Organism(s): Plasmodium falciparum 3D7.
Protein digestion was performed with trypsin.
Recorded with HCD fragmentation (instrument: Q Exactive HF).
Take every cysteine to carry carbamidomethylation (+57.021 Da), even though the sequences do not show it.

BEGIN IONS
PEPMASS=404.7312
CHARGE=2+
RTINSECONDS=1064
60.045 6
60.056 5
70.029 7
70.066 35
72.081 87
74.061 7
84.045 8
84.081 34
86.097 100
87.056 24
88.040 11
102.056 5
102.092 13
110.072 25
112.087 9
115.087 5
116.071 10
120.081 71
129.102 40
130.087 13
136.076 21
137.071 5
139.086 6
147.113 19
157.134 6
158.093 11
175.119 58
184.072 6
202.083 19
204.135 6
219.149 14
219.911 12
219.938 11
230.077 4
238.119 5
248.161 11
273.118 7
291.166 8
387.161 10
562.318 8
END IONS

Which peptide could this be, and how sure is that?
* VFSNLTK, 0.90

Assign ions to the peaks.
  60.045 imm. S
  72.081 imm. V
  74.061 imm. T
  84.081 imm. K-NH3
  86.097 imm. L/I
  87.056 imm. N
  120.081 imm. F
  129.102 y(1)-H2O
  130.087 y(1)-NH3
  147.113 y(1)
  184.072 internal-SN-H2O
  202.083 internal-SN
  219.149 a(2)
  248.161 y(2)
  562.318 y(5)